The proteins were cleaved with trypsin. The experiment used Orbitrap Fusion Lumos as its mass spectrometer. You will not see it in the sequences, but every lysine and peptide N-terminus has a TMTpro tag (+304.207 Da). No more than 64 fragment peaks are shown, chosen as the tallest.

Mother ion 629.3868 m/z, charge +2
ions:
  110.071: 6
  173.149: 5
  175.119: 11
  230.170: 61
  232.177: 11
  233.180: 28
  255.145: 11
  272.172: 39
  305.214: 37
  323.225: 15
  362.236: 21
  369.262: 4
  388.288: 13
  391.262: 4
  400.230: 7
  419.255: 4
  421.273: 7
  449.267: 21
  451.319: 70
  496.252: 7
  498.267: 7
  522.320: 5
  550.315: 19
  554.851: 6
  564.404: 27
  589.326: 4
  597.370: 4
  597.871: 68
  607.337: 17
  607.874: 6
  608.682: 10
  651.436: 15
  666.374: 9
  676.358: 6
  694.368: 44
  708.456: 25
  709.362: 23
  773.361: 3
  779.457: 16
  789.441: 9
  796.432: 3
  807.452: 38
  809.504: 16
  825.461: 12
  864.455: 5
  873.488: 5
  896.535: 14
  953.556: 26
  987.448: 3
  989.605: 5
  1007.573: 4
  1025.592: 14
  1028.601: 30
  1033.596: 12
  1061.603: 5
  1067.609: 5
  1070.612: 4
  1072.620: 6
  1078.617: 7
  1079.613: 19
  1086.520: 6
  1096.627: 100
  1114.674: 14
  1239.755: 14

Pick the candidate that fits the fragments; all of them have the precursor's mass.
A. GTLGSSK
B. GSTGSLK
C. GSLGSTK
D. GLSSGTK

The answer is GSTGSLK, option B.

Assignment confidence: 0.99
Annotated peaks:
451.319  y1
694.368  b5
807.452  b6
305.214  cleaved tag
564.404  y2
708.456  y4
449.267  b2
362.236  b1
550.315  b3
607.337  b4
809.504  y5
779.457  a6
651.436  y3
896.535  y6
666.374  a5
789.441  b6-H2O
421.273  a2
676.358  b5-H2O
522.320  a3
589.326  b4-H2O